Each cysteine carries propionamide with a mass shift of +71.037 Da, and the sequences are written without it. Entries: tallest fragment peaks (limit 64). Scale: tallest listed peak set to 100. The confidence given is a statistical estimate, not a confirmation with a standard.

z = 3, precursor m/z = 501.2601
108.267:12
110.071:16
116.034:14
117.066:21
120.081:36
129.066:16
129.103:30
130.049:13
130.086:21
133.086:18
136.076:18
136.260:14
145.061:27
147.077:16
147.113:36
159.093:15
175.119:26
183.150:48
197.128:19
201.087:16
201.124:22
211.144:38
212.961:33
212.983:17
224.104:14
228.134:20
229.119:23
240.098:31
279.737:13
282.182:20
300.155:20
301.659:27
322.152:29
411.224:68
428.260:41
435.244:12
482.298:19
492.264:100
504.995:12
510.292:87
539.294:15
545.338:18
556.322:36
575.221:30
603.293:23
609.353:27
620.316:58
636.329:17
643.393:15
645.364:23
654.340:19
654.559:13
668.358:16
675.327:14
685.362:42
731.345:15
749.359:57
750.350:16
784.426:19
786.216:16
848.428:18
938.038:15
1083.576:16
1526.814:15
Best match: GSPLAEVVEQGIM(ox)R
Probability correct: 99%
Share of listed intensity explained: 48%
Organism: Bos taurus
Residues whose order the peaks leave open: G1-S2, P3-V7
Annotation: {"a2": 117.066, "b2": 145.061, "y1": 175.119, "b3-H2O": 224.104, "int PLA": 282.182, "int AEV": 300.155, "y2": 322.152, "int PLAE": 411.224, "y4-CH4SO": 428.260, "y3": 435.244, "y4": 492.264, "int PLAEV": 510.292, "y5-CH4SO": 556.322, "y5-NH3": 603.293, "y5": 620.316, "b7-H2O": 636.329, "b7": 654.340, "y6-CH4SO": 685.362, "y6-H2O": 731.345, "y6": 749.359, "y7-CH4SO": 784.426, "y7": 848.428, "y10-CH4SO": 1083.576}

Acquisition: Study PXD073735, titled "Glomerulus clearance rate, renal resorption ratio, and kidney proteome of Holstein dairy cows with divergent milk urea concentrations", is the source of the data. The sample comes from Bos taurus. Sample details: strain: German Holstein; material: kidney cortex and medulla; medium: total mixed ration, 15% crude protein. The digesting enzyme was trypsin. The experiment used Q Exactive HF as its mass spectrometer.